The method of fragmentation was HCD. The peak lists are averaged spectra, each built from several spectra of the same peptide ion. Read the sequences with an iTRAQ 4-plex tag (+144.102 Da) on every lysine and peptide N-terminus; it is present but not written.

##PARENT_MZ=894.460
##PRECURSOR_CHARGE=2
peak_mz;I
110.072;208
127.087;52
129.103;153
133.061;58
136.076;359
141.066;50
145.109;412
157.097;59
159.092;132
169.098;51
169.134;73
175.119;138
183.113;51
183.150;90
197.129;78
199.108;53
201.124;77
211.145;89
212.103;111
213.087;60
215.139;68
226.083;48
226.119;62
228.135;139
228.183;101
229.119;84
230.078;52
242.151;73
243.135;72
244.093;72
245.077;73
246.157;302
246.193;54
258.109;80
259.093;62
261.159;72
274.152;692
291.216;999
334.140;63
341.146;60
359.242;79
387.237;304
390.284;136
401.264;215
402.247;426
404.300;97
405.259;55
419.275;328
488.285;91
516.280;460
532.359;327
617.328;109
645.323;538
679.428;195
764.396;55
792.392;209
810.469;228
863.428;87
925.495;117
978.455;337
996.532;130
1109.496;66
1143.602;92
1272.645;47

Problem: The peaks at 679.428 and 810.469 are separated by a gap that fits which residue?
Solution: Gap: 131.041 | Match: methionine (M) | Residue mass: 131.040

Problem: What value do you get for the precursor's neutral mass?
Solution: With 1.00728 as the proton mass, (m/z − 1.00728) × 2 = 1786.905 Da.

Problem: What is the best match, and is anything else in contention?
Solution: EIEEFADMFIQK
Estimated probability: 99%

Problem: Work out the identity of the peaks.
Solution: 291.216 [y1], 274.152 [b1], 645.323 [b4], 516.280 [b3], 402.247 [y2-NH3], 145.109 [whole tag], 978.455 [b7], 419.275 [y2], 532.359 [y3], 387.237 [b2], 246.157 [a1], 810.469 [y5], 401.264 [y2-H2O], 792.392 [b5], 679.428 [y4], 996.532 [y7], 925.495 [y6], 617.328 [a4], 1143.602 [y8], 488.285 [a3], 863.428 [b6], 359.242 [a2], 242.151 [int(IQ)], 261.159 [int(FI)], 243.135 [int(IE)], 215.139 [int(IE-CO)], 1109.496 [b8], 334.140 [int(FAD)], 259.093 [int(EE)], 764.396 [a5], 1272.645 [y9]

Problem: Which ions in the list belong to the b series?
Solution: b1, b2, b3, b4, b5, b6, b7 and b8.

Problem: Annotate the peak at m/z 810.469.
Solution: m/z 810.469 corresponds to y5, i.e. the last 5 residues (MFIQK), charge 1+.